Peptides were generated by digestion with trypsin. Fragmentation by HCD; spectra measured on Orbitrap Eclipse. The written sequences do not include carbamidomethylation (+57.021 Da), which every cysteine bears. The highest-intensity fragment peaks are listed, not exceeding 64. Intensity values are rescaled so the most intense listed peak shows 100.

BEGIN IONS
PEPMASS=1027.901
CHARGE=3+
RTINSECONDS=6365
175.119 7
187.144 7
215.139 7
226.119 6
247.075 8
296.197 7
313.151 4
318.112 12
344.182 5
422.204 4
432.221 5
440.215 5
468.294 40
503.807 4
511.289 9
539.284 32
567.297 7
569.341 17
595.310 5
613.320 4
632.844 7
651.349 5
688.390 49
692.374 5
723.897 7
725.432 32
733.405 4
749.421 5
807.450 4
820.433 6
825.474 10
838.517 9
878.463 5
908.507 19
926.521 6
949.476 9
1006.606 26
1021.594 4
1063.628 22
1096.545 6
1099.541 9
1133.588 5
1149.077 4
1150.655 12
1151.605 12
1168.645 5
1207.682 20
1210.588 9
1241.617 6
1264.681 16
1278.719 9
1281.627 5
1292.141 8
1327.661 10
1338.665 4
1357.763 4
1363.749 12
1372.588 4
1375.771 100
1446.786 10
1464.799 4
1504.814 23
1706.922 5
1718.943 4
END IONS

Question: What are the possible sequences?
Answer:
1. VEGGPVPLESSVLVTIEPAGSGPALGVTPPVR: 99%

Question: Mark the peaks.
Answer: 175.119 -> y1; 187.144 -> internal TI-CO; 215.139 -> internal TI; 226.119 -> internal PAG; 313.151 -> internal PAGS; 344.182 -> internal TIE; 422.204 -> b5-H2O; 440.215 -> b5; 468.294 -> y4; 503.807 -> y10 2+; 511.289 -> a6; 539.284 -> b6; 569.341 -> y5; 613.320 -> internal PLESSV; 688.390 -> y15 2+; 725.432 -> y7; 749.421 -> b8; 838.517 -> y8; 878.463 -> b9; 1006.606 -> y10; 1063.628 -> y11; 1133.588 -> b12-H2O; 1150.655 -> y12; 1151.605 -> b12; 1207.682 -> y13; 1264.681 -> b13; 1278.719 -> y14; 1357.763 -> y15-H2O; 1363.749 -> b14; 1375.771 -> y15; 1446.786 -> b15-H2O; 1464.799 -> b15; 1504.814 -> y16; 1706.922 -> b17; 1718.943 -> y18
Probable co-eluting peptide: FTLDCTHPVEDGIMDAANFEQFLQER (3+), giving 432.221 -> y3; 692.374 -> y5; 820.433 -> y6; 949.476 -> y7; 1096.545 -> y8; 1210.588 -> y9; 1281.627 -> y10; 1372.588 -> b12